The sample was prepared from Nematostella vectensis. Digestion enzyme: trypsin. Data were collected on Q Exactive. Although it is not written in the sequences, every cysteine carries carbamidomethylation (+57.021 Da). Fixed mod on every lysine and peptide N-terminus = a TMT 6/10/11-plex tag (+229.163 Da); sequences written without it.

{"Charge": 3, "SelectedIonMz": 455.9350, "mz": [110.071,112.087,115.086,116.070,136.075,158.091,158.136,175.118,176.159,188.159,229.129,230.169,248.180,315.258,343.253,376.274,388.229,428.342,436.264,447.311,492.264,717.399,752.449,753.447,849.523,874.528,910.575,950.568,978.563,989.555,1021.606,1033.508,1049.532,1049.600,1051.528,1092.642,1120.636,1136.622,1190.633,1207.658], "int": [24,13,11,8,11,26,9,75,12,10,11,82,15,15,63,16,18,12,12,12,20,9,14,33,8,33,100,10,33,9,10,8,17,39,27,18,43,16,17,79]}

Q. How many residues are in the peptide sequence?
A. A total of 8 residues.

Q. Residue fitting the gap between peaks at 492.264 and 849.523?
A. The separation is 357.259, consistent with lysine (K) with a TMT 6/10/11-plex tag at residue mass 357.258.

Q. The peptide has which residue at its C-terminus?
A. Arginine [R].

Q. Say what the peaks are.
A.
175.118 y_1 +R
388.229 y_4 +AAA
874.528 y_6 +KE
989.555 y_7 +D
492.264 b_2 +FD
849.523 b_3 +K
978.563 b_4 +E
1049.600 b_5 +A
1120.636 b_6 +A
158.091 y_1-NH3
229.129 y_2-NH3
950.568 a_4
1021.606 a_5
1092.642 a_6
112.087 imm. R-NH3
230.169 cleaved tag

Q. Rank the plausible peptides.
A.
#1 FDKEAAAR | 99%